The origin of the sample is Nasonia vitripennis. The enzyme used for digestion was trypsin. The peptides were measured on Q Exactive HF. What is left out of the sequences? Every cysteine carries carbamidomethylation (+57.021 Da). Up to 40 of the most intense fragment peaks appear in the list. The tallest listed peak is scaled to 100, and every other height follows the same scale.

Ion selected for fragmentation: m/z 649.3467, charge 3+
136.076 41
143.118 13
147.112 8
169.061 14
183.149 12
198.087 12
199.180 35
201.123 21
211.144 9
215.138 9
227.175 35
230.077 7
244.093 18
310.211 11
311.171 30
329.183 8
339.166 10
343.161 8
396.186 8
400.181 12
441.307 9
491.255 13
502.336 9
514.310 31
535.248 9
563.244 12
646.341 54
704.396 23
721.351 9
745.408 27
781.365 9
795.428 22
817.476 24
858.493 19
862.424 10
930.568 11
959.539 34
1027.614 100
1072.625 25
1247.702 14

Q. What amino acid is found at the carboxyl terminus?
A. K, lysine.

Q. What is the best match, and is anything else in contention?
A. EGGLGGDLGYPLLSDLNKK [firm, 99%]

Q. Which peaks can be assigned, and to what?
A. y9 (1027.614), imm(Y) (136.076), int. LL (227.175), int. LL-CO (199.180), y9++ (514.310), y7 (817.476), y6 (704.396), y15++ (795.428), int. LS (201.123), b3 (244.093), b2-H2O (169.061), y11 (1247.702), int. PL-CO (183.149), y8 (930.568), b4-H2O (339.166), int. PL (211.144), y4 (502.336), y1 (147.112), int. DLN (343.161), b5-H2O (396.186), int. GGD (230.077)

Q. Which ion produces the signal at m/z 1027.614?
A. That's y9 at m/z 1027.614, in other words the last 9 residues (PLLSDLNKK), charge 1+.

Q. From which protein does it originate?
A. thioredoxin-dependent peroxiredoxin (100679472, A0A7M7GJ63), residues 135 to 153.

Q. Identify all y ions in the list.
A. y1, y4, y6, y7, y8, y9, y11 and y15.